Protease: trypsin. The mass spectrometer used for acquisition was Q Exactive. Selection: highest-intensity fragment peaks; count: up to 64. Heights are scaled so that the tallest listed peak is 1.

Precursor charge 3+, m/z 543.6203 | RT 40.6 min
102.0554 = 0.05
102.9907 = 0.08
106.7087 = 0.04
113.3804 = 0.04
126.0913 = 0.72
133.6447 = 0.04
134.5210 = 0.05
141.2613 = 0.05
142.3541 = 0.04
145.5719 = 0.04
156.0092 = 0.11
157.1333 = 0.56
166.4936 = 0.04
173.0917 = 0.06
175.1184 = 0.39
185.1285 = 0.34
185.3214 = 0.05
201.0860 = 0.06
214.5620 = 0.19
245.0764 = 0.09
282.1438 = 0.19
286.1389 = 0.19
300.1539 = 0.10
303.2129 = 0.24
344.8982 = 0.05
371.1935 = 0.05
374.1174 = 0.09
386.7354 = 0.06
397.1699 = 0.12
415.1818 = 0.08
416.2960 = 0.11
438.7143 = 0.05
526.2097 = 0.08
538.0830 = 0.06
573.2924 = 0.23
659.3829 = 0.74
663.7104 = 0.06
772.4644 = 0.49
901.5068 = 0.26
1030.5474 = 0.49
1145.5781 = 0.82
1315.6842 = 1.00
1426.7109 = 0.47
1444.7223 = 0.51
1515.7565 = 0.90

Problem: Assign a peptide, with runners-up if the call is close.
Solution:
1) IAEK[+42.0106]DEEIDQLKR [0.99]

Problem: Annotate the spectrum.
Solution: y1 at 175.12, y2 at 303.21, y3 at 416.30, y5 at 659.38, y6 at 772.46, y6^2+ at 386.74, y7 at 901.51, y8 at 1030.55, y9 at 1145.58, y9^2+ at 573.29, y10 at 1315.68, y11 at 1444.72, y12 at 1515.76, b2 at 185.13, b5^2+ at 300.15, y11-18 at 1426.71, a2 at 157.13, internal-AE-28 at 173.09, internal-AE at 201.09, internal-DE at 245.08, internal-K[+42.0106]D at 286.14, internal-AEK[+42.0106] at 371.19, internal-DEE at 374.12, internal-EK[+42.0106]D-18 at 397.17, internal-EK[+42.0106]D at 415.18, imm E at 102.06, imm K(ac)-17 at 126.09

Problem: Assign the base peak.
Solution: m/z 1315.6842, ion y10, the last 10 residues (KDEEIDQLKR), charge 1+.

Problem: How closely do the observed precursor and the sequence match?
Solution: Error in ppm: -1.6 (calculated m/z 543.6212).

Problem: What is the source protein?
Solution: Myosin-2 (Myh2, G3UW82), residues 1583 to 1595 (other genes whose proteins hold it: 3).